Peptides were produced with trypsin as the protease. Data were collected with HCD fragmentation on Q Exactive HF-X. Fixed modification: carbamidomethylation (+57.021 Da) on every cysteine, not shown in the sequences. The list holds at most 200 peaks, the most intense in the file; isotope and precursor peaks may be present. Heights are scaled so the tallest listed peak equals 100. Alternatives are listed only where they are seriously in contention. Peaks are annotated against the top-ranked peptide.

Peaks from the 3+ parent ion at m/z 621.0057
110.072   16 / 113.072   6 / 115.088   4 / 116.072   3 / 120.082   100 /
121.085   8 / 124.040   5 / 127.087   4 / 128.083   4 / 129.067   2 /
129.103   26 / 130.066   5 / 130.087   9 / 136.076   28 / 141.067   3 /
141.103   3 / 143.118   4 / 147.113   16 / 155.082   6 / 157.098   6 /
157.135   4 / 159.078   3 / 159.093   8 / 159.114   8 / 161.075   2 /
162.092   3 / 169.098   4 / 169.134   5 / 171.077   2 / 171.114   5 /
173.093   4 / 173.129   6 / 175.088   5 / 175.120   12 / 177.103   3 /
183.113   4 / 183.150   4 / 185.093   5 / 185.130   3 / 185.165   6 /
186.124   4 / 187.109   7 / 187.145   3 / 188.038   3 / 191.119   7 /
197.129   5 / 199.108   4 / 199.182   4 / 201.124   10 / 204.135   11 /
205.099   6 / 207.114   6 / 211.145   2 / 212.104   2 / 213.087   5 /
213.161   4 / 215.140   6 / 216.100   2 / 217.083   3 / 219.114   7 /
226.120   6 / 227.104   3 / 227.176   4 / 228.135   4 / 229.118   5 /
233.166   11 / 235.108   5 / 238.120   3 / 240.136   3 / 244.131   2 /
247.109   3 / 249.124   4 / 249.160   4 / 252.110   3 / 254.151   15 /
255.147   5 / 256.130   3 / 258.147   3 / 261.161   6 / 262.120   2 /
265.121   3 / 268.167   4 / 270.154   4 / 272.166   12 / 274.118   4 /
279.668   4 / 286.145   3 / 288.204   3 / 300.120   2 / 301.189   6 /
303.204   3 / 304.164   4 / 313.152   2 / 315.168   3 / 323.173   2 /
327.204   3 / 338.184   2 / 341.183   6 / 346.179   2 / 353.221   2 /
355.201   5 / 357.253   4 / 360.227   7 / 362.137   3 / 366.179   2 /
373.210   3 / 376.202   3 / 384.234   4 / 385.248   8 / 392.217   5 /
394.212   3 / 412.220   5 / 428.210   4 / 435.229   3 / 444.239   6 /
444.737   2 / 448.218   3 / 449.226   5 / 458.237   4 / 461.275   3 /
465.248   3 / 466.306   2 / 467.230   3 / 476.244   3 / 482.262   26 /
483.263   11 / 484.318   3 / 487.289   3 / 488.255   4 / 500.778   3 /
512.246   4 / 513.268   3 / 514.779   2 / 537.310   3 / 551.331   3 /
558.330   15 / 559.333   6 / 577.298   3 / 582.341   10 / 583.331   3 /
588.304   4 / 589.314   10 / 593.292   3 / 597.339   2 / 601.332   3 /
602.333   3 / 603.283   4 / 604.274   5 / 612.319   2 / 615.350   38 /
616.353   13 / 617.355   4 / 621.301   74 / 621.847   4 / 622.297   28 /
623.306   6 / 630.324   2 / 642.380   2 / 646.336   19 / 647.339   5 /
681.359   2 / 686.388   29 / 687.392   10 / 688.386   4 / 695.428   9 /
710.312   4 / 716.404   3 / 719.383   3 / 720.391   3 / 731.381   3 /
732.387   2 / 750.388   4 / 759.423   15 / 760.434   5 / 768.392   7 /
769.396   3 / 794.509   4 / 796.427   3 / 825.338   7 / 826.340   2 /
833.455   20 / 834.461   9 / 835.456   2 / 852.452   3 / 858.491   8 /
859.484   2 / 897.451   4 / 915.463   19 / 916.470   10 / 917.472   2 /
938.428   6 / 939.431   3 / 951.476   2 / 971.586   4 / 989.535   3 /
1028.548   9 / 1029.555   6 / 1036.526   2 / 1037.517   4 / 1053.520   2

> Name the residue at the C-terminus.
Lysine [K].

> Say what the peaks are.
147.113 = y1, 204.135 = y2, 303.204 = y3, 360.227 = y4, 461.275 = y5, 558.330 = y6, 279.668 = y6++, 615.350 = y7, 686.388 = y8, 833.455 = y9, 185.093 = b2, 300.120 = b3, 681.359 = b7, 341.183 = b7++, 768.392 = b8, 915.463 = b9, 458.237 = b9++, 1028.548 = b10, 514.779 = b10++, 129.103 = y1-H2O, 130.087 = y1-NH3, 186.124 = y2-H2O, 187.109 = y2-NH3, 597.339 = y7-H2O, 750.388 = b8-H2O, 897.451 = b9-H2O, 449.226 = b9-H2O++, 157.098 = a2, 226.120 = AGP internal, 238.120 = GPT-H2O internal, 240.136 = TGV-H2O internal, 244.131 = VGS internal, 254.151 = PVG internal, 256.130 = GPT internal, 258.147 = TGV internal, 313.152 = GPTG internal, 315.168 = TGVG internal, 355.201 = PTGV internal, 412.220 = PTGVG internal, 488.255 = PVGSF internal, 537.310 = PDKPV internal, 120.082 = imm. F, 121.085 = imm. F 13C, 559.333 = y6 13C, 616.353 = y7 13C, 617.355 = y7 13C2, 687.392 = y8 13C, 769.396 = b8 13C, 834.461 = y9 13C, 916.470 = b9 13C, 917.472 = b9 13C2, 1029.555 = b10 13C

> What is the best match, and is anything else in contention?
{"SPDKPVGSFLFAGPTGVGK": "confident"}

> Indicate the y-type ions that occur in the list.
y1, y2, y3, y4, y5, y6, y7, y8 and y9.